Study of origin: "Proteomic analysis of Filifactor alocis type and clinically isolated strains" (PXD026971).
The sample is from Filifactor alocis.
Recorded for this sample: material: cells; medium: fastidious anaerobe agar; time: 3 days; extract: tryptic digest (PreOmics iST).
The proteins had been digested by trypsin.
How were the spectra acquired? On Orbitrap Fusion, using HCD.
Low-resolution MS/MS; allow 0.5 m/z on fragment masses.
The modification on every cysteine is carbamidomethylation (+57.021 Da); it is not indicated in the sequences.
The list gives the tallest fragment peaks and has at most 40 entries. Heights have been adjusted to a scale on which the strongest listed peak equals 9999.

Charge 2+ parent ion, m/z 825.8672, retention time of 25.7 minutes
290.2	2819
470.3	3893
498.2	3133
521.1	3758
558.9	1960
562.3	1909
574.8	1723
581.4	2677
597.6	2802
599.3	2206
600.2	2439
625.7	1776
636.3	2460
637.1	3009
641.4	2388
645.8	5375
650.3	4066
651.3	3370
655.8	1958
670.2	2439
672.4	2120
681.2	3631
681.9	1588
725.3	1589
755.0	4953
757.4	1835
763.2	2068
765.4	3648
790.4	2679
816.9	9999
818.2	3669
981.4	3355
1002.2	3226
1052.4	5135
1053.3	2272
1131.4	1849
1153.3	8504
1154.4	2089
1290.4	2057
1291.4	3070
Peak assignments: [(521.1, "y5"), (650.3, "y6"), (765.4, "y7"), (981.4, "y9"), (1052.4, "y10"), (1153.3, "y11"), (1290.4, "y12"), (645.8, "y12++"), (681.2, "y13++"), (755.0, "y14++"), (790.4, "y15++"), (290.2, "b3"), (498.2, "b5"), (599.3, "b6"), (670.2, "b7"), (757.4, "b8"), (672.4, "y13-H2O++"), (581.4, "b6-H2O"), (470.3, "a5"), (816.9, "precursor-H2O++"), (1053.3, "y10 iso1"), (1154.4, "y11 iso1")]
Proposed sequence: AAFAHTASEN(+0.98)EGTTDK (prob. 95%)
Mods: deamidation on N10; Monoisotopic mass: 1649.7169 Da; Explained intensity: 66%; Cleavages seen: 11 of 15; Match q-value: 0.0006; Source protein: CoA binding domain protein (HMPREF0389_00226, D6GRM0); Position in protein: 256-271; Organism: Filifactor alocis; Measured neutral mass: 1649.720 Da